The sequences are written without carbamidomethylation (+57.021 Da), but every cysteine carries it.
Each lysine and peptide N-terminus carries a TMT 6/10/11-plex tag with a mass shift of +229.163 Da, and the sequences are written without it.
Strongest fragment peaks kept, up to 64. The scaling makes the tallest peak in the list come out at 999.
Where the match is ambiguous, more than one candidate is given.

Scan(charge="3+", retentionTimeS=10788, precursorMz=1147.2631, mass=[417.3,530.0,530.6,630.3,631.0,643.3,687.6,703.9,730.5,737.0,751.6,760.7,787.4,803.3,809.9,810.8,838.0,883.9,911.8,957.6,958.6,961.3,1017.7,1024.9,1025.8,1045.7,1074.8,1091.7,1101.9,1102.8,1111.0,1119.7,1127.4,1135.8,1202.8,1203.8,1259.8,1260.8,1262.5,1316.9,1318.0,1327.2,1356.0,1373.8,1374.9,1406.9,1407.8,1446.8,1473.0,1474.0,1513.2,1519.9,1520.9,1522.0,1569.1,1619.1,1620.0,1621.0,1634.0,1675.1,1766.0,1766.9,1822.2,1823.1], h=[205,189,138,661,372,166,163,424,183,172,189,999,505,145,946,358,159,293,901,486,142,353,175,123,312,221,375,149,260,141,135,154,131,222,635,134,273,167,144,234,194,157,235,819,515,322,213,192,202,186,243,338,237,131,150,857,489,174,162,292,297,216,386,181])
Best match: no reliable match

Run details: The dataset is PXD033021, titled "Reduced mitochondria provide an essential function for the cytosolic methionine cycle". Taxon: Paratrimastix pyriformis. Sample conditions: material: cells; tmt channels: differential centrifugation subcellular fractions (LOPIT). The digestion used trypsin. The instrument in this experiment was Orbitrap Fusion; ions were fragmented by CID. MS2 resolution: low (0.5 m/z tolerance).